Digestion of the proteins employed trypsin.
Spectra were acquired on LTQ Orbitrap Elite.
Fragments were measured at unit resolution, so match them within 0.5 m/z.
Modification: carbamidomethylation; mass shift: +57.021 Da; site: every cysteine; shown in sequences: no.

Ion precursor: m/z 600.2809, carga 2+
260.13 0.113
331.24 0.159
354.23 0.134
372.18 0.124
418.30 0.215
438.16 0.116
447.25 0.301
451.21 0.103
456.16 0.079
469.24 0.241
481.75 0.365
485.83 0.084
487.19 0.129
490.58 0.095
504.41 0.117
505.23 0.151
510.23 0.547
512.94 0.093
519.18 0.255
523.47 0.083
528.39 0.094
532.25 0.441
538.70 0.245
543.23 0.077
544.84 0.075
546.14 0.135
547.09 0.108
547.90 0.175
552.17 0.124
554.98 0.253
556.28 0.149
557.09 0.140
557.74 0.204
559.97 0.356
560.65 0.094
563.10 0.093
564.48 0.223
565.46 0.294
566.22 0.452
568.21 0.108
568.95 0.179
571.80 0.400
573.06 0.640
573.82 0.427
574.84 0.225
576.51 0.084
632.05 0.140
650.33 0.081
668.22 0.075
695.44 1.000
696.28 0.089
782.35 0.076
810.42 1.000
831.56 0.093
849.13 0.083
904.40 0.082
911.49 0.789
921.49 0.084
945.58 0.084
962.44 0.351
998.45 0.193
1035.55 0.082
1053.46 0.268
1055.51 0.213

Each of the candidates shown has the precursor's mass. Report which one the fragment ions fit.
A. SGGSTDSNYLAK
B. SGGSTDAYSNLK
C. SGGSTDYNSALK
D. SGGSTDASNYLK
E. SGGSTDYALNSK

C

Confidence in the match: very strong
Peak annotations:
  260.13 y(2)
  331.24 y(3)
  418.30 y(4)
  532.25 y(5)
  695.44 y(6)
  810.42 y(7)
  911.49 y(8)
  456.16 y(8)^2
  998.45 y(9)
  1055.51 y(10)
  528.39 y(10)^2
  505.23 b(6)
  668.22 b(7)
  782.35 b(8)
  1053.46 b(11)
  372.18 b(5)-H2O
  487.19 b(6)-H2O
  650.33 b(7)-H2O
  1035.55 b(11)-H2O
  696.28 y(6) 13C